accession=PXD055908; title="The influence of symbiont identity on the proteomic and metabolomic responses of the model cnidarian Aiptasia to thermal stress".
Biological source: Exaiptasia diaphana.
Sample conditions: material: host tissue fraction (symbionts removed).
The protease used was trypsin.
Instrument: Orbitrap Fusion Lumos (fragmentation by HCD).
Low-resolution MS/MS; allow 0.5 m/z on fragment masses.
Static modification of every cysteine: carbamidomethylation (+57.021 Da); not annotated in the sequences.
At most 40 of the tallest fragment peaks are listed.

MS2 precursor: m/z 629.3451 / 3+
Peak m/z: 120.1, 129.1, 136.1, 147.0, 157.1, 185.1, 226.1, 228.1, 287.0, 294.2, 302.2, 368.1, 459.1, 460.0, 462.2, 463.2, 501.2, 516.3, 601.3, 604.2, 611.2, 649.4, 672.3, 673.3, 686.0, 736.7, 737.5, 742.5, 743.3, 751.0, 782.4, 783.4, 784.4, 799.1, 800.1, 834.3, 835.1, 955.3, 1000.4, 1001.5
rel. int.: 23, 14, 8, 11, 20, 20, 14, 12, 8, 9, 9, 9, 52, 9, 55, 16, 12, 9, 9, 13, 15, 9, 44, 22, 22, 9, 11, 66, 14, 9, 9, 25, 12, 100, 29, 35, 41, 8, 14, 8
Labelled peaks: 147.0 [y1]; 294.2 [y2]; 462.2 [y4]; 672.3 [y6]; 1000.4 [y9]; 501.2 [y9++]; 751.0 [y13++]; 228.1 [b2]; 611.2 [b6]; 129.1 [y1-H2O]; 782.4 [y7-H2O]; 783.4 [y7-NH3]; 368.1 [b4-H2O]; 955.3 [b9-H2O]; 287.0 [a3]; 463.2 [y4 M+1]; 673.3 [y6 M+1]; 784.4 [y7-NH3 M+1]; 1001.5 [y9 M+1]
Assignment: INSAPQFQSIQPIPAFK (0.99)
Modifications: none
Formula: C88H136N22O24
Calculated monoisotopic mass: 1885.0098 Da
Explained intensity: 37%
Backbone bonds with an ion: 8 of 16
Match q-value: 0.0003
Protein: monoamine oxidase (A0A913YG98)
Protein positions: 296-312
Taxon: Exaiptasia diaphana
Observed mass: 1885.013 Da